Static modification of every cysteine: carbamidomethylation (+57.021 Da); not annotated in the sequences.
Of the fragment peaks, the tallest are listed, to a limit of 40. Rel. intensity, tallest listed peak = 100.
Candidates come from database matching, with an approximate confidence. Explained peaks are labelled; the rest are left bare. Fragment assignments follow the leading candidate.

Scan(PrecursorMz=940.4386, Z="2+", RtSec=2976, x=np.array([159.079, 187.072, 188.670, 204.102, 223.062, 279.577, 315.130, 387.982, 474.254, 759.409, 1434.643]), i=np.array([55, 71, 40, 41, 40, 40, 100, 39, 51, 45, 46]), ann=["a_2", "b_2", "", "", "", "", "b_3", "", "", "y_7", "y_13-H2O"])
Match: DAQIQDSYAEGDINNVK (confidence 60%)
Precursor neutral mass: 1878.863 Da

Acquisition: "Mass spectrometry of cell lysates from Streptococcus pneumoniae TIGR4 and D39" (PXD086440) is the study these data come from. Species listed for the study: Streptococcus pneumoniae TIGR4 and Streptococcus pneumoniae D39. Sample details: strain: TIGR4; genotype: wild type; material: cell lysate; extract: size-exclusion fractions 4-5, >10 kDa, SDS-PAGE band. The protein sample was treated with trypsin for digestion. MS/MS acquired on Q Exactive HF.